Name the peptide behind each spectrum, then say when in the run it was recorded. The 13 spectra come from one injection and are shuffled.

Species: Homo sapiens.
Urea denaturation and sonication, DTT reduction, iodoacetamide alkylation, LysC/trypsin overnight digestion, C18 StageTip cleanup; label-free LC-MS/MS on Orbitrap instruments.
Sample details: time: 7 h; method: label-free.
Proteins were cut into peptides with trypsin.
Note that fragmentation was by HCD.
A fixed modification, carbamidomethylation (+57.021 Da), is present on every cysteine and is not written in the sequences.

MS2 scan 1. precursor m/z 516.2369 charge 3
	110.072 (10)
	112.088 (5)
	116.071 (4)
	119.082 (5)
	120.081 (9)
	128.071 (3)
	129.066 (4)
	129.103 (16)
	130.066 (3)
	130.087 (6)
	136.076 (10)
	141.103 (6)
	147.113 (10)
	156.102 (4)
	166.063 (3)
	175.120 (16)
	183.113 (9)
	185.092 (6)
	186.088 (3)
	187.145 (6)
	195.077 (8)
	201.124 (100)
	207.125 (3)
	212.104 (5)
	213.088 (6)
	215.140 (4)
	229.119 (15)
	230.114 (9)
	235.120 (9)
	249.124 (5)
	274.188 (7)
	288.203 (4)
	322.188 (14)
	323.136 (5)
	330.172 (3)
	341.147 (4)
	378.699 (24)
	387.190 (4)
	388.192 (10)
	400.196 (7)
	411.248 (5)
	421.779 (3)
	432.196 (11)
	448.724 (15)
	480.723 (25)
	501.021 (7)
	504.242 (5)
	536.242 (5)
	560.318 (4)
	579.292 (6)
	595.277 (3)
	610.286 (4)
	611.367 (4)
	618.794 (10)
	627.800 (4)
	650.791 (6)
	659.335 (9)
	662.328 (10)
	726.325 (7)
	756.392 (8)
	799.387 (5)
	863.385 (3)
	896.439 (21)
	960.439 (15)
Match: DLETQPHM[+15.9949]QEFR, high
Interpreted peaks: y1 175.120 | y2 322.188 | y4 579.292 | y5 726.325 | y6 863.385 | y6++ 432.196 | y7 960.439 | y7++ 480.723 | y9++ 595.277 | b2 229.119 | y5-CH4SO 662.328 | y6-CH4SO 799.387 | y6-CH4SO++ 400.196 | y7-CH4SO 896.439 | y7-CH4SO++ 448.724 | y8-NH3++ 536.242 | y10-H2O++ 650.791 | a2 201.124 | internal PH-CO 207.125 | internal TQ-H2O 212.104 | internal TQ 230.114 | internal PH 235.120 | immonium H 110.072 | immonium R-NH3 112.088 | immonium F 120.081
RT: 32.6 min

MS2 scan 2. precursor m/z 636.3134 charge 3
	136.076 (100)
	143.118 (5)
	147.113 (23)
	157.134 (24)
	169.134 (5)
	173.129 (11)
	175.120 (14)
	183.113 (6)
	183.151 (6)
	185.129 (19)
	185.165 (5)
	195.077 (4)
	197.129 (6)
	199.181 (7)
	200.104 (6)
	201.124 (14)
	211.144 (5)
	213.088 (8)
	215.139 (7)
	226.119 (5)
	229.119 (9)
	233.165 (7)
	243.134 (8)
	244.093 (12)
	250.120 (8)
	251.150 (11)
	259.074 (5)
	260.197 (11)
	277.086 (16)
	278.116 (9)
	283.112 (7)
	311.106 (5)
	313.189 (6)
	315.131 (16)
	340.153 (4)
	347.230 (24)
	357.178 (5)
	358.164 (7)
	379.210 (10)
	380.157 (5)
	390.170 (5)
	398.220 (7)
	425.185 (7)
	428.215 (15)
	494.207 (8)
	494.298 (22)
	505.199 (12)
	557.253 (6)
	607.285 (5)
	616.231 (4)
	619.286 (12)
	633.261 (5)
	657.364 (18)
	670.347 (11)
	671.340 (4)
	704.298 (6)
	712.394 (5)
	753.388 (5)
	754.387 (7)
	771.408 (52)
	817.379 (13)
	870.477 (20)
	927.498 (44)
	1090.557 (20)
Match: IAQDLEM[+15.9949]YGVNYFSIK, high
Interpreted peaks: y1 147.113 | y2 260.197 | y3 347.230 | y4 494.298 | y5 657.364 | y6 771.408 | y7 870.477 | y8 927.498 | y9 1090.557 | b2 185.129 | b3 313.189 | b4 428.215 | b6 670.347 | b7 817.379 | y6-H2O 753.388 | y6-NH3 754.387 | a2 157.134 | internal SI-CO 173.129 | internal SI-H2O 183.113 | internal AQ 200.104 | internal SI 201.124 | internal LE-CO 215.139 | internal DL 229.119 | internal LE 243.134 | internal QD 244.093 | internal NY-CO 250.120 | internal EM[+15.9949]-H2O 259.074 | internal EM[+15.9949] 277.086 | internal NY 278.116 | internal M[+15.9949]Y-CO 283.112 | internal M[+15.9949]Y 311.106 | internal AQD 315.131 | internal DLE-H2O 340.153 | internal QDL 357.178 | internal DLE 358.164 | internal LEM[+15.9949] 390.170 | internal NYF 425.185 | internal DLEM[+15.9949] 505.199 | immonium Y 136.076
RT: 86.7 min

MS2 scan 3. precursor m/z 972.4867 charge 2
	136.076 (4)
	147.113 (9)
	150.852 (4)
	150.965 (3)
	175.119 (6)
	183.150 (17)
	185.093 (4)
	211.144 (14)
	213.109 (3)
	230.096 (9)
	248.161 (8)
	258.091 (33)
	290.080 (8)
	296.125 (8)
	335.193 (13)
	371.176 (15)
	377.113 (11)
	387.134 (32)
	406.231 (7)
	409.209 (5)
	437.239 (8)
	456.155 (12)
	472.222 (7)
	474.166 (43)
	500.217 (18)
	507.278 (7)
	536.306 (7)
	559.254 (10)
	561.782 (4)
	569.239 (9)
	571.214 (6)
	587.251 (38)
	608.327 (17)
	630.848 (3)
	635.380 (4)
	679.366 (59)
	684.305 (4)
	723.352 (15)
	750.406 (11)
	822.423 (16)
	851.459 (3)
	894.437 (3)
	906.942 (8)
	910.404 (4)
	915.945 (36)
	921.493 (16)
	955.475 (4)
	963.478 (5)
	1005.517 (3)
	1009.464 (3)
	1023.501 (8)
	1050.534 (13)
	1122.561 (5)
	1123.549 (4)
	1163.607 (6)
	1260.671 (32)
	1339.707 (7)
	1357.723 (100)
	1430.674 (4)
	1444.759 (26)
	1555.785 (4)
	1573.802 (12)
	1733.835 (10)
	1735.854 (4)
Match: IPCESPPLEVVDTTASTK, high
Interpreted peaks: y1 147.113 | y2 248.161 | y3 335.193 | y4 406.231 | y5 507.278 | y6 608.327 | y7 723.352 | y8 822.423 | y9 921.493 | y10 1050.534 | y12 1260.671 | y13 1357.723 | y13++ 679.366 | y14 1444.759 | y15 1573.802 | y16 1733.835 | y17++ 915.945 | b2 211.144 | b3 371.176 | b4 500.217 | b5 587.251 | b6 684.305 | b8 894.437 | b10 1122.561 | y13-H2O 1339.707 | y15-H2O 1555.785 | y17-H2O++ 906.942 | b5-H2O 569.239 | a2 183.150 | a4 472.222 | a5 559.254 | parent-H2O++ 963.478 | internal SP 185.093 | internal PC-CO 230.096 | internal PC 258.091 | internal CE 290.080 | internal CES 377.113 | internal PCE 387.134 | internal PPLE 437.239 | internal PCES 474.166 | internal PPLEV 536.306 | internal PPLEVV 635.380
RT: 69.8 min

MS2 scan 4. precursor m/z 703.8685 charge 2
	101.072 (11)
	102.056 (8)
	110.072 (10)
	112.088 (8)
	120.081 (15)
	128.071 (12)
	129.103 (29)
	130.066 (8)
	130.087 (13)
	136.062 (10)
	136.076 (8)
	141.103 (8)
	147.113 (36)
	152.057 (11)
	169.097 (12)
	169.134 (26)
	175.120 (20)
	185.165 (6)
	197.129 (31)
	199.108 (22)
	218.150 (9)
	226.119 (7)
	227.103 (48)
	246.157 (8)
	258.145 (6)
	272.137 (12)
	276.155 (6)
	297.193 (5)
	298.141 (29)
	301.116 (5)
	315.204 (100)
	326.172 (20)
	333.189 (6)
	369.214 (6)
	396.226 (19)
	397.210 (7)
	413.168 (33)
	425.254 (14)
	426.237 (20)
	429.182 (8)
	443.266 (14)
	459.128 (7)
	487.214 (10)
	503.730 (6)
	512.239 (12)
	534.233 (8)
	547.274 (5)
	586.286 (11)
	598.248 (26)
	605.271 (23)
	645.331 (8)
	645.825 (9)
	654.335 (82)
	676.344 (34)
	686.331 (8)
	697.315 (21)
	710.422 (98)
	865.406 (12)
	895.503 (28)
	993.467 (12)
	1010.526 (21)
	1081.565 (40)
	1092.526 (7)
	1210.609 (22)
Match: VPEADGQPAVQPAK, high
Interpreted peaks: y1 147.113 | y2 218.150 | y3 315.204 | y4 443.266 | y7 710.422 | y9 895.503 | y10 1010.526 | y11 1081.565 | y12 1210.609 | y13++ 654.335 | b2 197.129 | b3 326.172 | b4 397.210 | b5 512.239 | b7 697.315 | b9 865.406 | b11 1092.526 | y1-H2O 129.103 | y1-NH3 130.087 | y3-H2O 297.193 | y4-H2O 425.254 | y4-NH3 426.237 | y13-H2O++ 645.331 | y13-NH3++ 645.825 | a2 169.134 | a4 369.214 | internal PA-CO 141.103 | internal PA 169.097 | internal PE-CO 199.108 | internal QP 226.119 | internal PE 227.103 | internal PEA 298.141 | internal DGQ 301.116 | internal QPAV 396.226 | internal PEAD 413.168 | internal PEADGQ 598.248 | immonium Q 101.072 | immonium E 102.056
RT: 31.1 min

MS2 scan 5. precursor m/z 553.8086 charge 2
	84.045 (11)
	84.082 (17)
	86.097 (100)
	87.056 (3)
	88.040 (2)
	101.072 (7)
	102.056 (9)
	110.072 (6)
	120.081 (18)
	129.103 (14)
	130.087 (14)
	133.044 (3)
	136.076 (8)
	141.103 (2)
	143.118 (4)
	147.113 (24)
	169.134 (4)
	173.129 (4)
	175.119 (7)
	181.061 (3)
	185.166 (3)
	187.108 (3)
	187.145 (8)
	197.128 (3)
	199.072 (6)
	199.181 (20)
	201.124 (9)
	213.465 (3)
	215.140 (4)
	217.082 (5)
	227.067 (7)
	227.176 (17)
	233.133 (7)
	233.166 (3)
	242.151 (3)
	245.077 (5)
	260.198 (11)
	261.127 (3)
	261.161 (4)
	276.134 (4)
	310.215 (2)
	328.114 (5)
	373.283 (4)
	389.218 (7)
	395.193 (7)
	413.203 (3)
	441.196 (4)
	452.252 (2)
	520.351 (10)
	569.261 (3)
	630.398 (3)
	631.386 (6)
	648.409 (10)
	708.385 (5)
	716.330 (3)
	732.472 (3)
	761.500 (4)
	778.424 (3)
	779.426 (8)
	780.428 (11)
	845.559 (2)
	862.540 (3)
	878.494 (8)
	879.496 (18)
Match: EDTLQFLIK, high
Interpreted peaks: y1 147.113 | y2 260.198 | y3 373.283 | y4 520.351 | y5 648.409 | y6 761.500 | y7 862.540 | b2 245.077 | y1-H2O 129.103 | y1-NH3 130.087 | y5-NH3 631.386 | b2-H2O 227.067 | b3-H2O 328.114 | b4-H2O 441.196 | b5-H2O 569.261 | b6-H2O 716.330 | a1 102.056 | a2 217.082 | internal TL-CO 187.145 | internal TL-H2O 197.128 | internal LI-CO 199.181 | internal TL 215.140 | internal LI 227.176 | internal FL-CO 233.166 | internal LQ 242.151 | internal FL 261.161 | internal QF 276.134 | internal LQF 389.218 | immonium E-H2O 84.045 | immonium K-NH3 84.082 | immonium L/I 86.097 | immonium D 88.040 | immonium Q 101.072 | immonium F 120.081
RT: 81.2 min

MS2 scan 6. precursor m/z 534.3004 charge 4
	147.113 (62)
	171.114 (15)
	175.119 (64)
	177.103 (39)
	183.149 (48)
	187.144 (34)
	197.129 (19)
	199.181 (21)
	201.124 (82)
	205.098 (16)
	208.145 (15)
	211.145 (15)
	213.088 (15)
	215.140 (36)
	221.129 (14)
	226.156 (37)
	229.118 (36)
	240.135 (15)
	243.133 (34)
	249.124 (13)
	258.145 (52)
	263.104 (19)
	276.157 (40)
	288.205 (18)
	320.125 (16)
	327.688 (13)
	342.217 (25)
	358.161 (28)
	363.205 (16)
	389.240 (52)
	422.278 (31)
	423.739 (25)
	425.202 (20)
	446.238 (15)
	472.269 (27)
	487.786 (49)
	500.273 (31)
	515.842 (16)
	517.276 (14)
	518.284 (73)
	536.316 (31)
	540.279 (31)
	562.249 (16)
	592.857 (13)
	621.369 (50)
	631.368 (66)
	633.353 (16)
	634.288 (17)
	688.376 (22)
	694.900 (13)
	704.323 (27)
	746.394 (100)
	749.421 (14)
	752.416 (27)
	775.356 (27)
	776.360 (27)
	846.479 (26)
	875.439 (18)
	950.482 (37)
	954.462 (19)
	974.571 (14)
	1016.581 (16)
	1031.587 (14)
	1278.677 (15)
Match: KPPVKPPTEPIGFDLEIEK, high
Interpreted peaks: y1 147.113 | y2 276.157 | y3 389.240 | y4 518.284 | y5 631.368 | y6 746.394 | y8 950.482 | b2 226.156 | b4 422.278 | b9 974.571 | b9++ 487.786 | b10++ 536.316 | b11++ 592.857 | b12++ 621.369 | b13++ 694.900 | b14++ 752.416 | y2-H2O 258.145 | y4-H2O 500.273 | b2-H2O 208.145 | internal IG 171.114 | internal GF-CO 177.103 | internal PI-CO 183.149 | internal PV 197.129 | internal DL-CO 201.124 | internal GF 205.098 | internal PI 211.145 | internal LE-CO 215.140 | internal DL 229.118 | internal LE 243.133 | internal FD 263.104 | internal GFD 320.125 | internal DLE 358.161 | internal PPTE 425.202
RT: 72.7 min

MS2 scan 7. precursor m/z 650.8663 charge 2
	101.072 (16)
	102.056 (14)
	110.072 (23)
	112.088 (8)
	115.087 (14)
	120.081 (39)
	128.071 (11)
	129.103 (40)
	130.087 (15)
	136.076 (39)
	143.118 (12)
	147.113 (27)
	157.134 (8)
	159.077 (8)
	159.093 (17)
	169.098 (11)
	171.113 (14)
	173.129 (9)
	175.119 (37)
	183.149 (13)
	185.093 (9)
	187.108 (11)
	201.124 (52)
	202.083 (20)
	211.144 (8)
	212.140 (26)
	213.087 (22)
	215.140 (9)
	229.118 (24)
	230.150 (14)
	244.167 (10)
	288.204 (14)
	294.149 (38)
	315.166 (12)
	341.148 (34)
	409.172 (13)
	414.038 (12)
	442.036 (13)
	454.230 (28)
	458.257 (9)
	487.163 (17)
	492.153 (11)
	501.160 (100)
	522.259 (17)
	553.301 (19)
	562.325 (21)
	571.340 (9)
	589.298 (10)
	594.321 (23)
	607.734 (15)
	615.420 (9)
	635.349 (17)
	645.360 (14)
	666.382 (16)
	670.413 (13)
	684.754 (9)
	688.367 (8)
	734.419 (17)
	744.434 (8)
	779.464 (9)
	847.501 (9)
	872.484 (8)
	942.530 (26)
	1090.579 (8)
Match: IPDQLVILDM[+15.9949]K, fairly high
Interpreted peaks: y1 147.113 | y2 294.149 | y3 409.172 | y4 522.259 | y5 635.349 | y6 734.419 | y7 847.501 | y9 1090.579 | y10++ 594.321 | b2 211.144 | b4 454.230 | b6 666.382 | b7 779.464 | y1-H2O 129.103 | y1-NH3 130.087 | y2-CH4SO 230.150 | y6-CH4SO 670.413 | y10-CH4SO++ 562.325 | a2 183.149 | internal PDQ 341.148 | internal PDQLV 553.301 | immonium Q 101.072
RT: 76.4 min

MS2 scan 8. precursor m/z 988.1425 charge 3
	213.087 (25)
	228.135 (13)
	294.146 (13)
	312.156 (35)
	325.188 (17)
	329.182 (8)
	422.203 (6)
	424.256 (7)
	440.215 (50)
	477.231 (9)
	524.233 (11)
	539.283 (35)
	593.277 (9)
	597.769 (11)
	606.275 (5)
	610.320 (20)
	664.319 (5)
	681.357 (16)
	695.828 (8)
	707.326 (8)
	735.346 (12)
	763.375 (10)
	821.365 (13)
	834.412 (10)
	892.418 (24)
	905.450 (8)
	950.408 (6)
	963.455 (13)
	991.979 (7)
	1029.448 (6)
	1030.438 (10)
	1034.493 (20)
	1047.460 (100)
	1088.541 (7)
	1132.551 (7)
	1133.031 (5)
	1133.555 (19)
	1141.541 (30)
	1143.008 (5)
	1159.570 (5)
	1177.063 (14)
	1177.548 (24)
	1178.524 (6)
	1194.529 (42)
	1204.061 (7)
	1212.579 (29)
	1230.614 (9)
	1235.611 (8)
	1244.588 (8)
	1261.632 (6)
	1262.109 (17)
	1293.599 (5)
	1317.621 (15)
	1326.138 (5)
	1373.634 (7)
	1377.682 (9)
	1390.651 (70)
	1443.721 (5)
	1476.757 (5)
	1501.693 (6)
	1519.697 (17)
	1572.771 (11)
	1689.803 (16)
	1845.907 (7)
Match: DPVQVAAPSDHGVGIEPVFPENTENSEK, high
Interpreted peaks: y4 477.231 | y5 606.275 | y6 707.326 | y7 821.365 | y8 950.408 | y9 1047.460 | y9++ 524.233 | y10 1194.529 | y10++ 597.769 | y11 1293.599 | y12 1390.651 | y12++ 695.828 | y13 1519.697 | y15 1689.803 | y18++ 991.979 | y21++ 1141.541 | y22++ 1177.063 | y23++ 1212.579 | y24++ 1262.109 | y25++ 1326.138 | b2 213.087 | b3 312.156 | b4 440.215 | b5 539.283 | b6 610.320 | b7 681.357 | b15 1443.721 | b16 1572.771 | y9-H2O 1029.448 | y9-NH3 1030.438 | y12-NH3 1373.634 | y13-H2O 1501.693 | y21-NH3++ 1133.031 | y23-NH3++ 1204.061 | y25-NH3++ 1317.621 | b3-H2O 294.146 | b4-H2O 422.203 | internal VQ 228.135 | internal PVQ 325.188 | internal PVQV 424.256
RT: 76.2 min

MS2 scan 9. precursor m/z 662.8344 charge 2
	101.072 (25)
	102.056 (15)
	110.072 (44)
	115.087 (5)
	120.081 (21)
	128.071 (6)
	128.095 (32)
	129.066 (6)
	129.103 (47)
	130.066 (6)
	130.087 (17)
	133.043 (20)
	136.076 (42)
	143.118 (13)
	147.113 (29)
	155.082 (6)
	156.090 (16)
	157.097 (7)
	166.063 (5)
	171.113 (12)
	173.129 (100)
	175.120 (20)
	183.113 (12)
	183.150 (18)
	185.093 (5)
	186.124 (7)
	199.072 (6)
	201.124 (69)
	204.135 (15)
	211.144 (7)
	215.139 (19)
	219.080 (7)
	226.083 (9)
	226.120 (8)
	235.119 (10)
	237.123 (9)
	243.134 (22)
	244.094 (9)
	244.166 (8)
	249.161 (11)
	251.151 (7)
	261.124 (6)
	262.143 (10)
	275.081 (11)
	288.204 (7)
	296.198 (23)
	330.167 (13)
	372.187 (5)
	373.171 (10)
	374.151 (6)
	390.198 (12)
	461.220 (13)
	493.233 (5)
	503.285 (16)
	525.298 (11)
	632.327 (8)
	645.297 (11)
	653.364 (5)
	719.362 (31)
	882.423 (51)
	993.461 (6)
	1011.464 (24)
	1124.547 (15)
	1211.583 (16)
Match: ISLEYSELQDK, high
Interpreted peaks: y1 147.113 | y2 262.143 | y3 390.198 | y4 503.285 | y5 632.327 | y6 719.362 | y7 882.423 | y8 1011.464 | y9 1124.547 | y10 1211.583 | b2 201.124 | y1-H2O 129.103 | y1-NH3 130.087 | y3-H2O 372.187 | y3-NH3 373.171 | y8-H2O 993.461 | b2-H2O 183.113 | b3-H2O 296.198 | a2 173.129 | internal LE-CO 215.139 | internal LE 243.134 | internal QD 244.094 | internal SLE 330.167 | internal SLEY 493.233 | immonium Q 101.072 | immonium E 102.056 | immonium Y 136.076
RT: 58.3 min

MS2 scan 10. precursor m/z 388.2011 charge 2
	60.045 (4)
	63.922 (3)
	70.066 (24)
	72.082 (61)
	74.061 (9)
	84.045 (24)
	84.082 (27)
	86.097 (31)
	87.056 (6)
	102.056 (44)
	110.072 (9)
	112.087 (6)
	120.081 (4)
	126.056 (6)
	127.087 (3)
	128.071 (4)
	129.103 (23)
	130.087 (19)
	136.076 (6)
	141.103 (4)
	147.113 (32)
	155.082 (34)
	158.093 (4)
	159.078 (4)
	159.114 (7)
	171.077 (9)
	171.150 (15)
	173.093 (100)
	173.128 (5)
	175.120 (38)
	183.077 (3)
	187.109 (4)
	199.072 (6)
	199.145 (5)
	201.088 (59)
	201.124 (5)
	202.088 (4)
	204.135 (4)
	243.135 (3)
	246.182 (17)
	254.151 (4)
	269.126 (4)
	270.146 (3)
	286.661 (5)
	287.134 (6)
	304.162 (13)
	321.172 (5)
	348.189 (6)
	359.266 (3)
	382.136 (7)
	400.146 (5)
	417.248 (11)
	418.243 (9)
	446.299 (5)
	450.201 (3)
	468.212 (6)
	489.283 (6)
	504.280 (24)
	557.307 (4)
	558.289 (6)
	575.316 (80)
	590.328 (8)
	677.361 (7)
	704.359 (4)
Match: AEASLER, high
Interpreted peaks: y1 175.120 | y2 304.162 | y3 417.248 | y4 504.280 | y5 575.316 | y6 704.359 | b2 201.088 | y1-NH3 158.093 | y2-NH3 287.134 | y5-H2O 557.307 | y5-NH3 558.289 | b2-H2O 183.077 | a2 173.093 | internal AS 159.078 | internal SL-CO 173.128 | internal SL 201.124 | internal LE 243.135 | immonium S 60.045 | immonium E-H2O 84.045 | immonium L/I 86.097 | immonium E 102.056 | immonium R-NH3 112.087
RT: 15.1 min

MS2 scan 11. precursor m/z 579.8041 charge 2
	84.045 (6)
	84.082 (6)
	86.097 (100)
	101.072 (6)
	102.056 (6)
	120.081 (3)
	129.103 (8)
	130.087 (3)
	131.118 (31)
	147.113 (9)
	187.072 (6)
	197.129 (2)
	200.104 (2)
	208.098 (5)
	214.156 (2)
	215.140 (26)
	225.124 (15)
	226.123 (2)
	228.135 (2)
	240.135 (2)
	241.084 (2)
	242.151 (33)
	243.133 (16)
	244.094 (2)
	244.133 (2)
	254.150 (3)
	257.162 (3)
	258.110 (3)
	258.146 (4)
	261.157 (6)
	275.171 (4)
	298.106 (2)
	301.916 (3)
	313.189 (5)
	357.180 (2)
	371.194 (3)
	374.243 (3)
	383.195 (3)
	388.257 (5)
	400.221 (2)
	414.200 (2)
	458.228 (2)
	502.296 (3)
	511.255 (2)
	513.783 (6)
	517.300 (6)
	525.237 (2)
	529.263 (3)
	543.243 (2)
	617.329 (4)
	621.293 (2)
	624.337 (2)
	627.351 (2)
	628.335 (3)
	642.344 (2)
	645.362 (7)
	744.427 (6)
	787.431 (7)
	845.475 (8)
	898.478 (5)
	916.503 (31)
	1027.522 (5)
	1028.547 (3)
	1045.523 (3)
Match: IEEGLDQINK, high
Interpreted peaks: y1 147.113 | y2 261.157 | y3 374.243 | y4 502.296 | y5 617.329 | y7 787.431 | y9 1045.523 | b2 243.133 | y1-H2O 129.103 | y1-NH3 130.087 | y2-NH3 244.133 | y8-H2O 898.478 | y9-H2O 1027.522 | b2-H2O 225.124 | a2 215.140 | internal EG 187.072 | internal IN 228.135 | internal DQ 244.094 | internal LDQ 357.180 | internal GLDQ 414.200 | immonium E-H2O 84.045 | immonium K-NH3 84.082 | immonium L/I 86.097 | immonium Q 101.072 | immonium E 102.056
Likely also present: LQATVQELQK, 2+, precursor 579.33. Ions: b2 242.151 | y2 275.171 | b3 313.189 | y3 388.257 | y4 517.300 | y5 645.362 | y6 744.427 | y7 845.475
RT: 40.0 min

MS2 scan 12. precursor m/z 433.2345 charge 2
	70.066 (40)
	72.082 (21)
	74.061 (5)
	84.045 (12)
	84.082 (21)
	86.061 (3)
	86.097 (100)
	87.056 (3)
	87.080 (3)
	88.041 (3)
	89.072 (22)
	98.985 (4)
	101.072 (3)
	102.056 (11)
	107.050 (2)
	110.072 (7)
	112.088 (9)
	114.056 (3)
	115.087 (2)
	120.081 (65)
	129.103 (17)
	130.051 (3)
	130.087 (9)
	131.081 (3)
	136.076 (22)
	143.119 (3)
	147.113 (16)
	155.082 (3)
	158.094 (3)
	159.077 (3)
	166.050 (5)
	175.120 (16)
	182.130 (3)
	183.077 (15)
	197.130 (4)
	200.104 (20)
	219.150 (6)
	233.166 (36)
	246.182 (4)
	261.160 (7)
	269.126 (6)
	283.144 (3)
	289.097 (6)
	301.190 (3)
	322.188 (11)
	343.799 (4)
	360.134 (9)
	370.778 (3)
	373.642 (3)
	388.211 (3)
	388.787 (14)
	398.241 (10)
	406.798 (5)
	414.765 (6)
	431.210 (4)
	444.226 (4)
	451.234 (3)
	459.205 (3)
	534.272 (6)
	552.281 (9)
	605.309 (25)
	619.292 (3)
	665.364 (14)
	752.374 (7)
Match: LFAGCAVK, high
Interpreted peaks: y1 147.113 | y2 246.182 | y5 534.272 | y6 605.309 | y7 752.374 | b2 261.160 | y1-H2O 129.103 | y1-NH3 130.087 | a2 233.166 | internal AGC 289.097 | internal AGCA 360.134 | immonium V 72.082 | immonium K-NH3 84.082 | immonium L/I 86.097 | immonium F 120.081
RT: 37.3 min

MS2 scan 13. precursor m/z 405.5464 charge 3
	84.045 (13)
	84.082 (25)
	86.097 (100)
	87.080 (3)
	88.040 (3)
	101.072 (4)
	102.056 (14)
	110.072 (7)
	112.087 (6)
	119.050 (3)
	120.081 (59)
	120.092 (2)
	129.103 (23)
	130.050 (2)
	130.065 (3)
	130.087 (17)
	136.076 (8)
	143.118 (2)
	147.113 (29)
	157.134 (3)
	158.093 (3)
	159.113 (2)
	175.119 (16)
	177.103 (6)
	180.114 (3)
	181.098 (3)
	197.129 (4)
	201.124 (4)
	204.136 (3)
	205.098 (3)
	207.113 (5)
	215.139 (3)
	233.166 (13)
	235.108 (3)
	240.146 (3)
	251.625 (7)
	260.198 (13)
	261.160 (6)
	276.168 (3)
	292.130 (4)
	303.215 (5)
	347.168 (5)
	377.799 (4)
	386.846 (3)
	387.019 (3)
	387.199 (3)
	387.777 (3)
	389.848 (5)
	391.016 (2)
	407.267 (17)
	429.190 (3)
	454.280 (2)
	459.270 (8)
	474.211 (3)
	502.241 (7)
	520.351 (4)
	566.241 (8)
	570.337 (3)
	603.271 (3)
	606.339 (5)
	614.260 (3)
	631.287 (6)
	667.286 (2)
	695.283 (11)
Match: M[+15.9949]RFDEIFLK, high
Interpreted peaks: y1 147.113 | y2 260.198 | y3 407.267 | y3++ 204.136 | y4 520.351 | b4 566.241 | b5 695.283 | y1-H2O 129.103 | y1-NH3 130.087 | b2-CH4SO 240.146 | b4-CH4SO 502.241 | b5-CH4SO 631.287 | a5 667.286 | internal IF-CO 233.166 | internal IF 261.160 | immonium E-H2O 84.045 | immonium K-NH3 84.082 | immonium L/I 86.097 | immonium D 88.040 | immonium E 102.056 | immonium R-NH3 112.087 | immonium F 120.081
RT: 66.5 min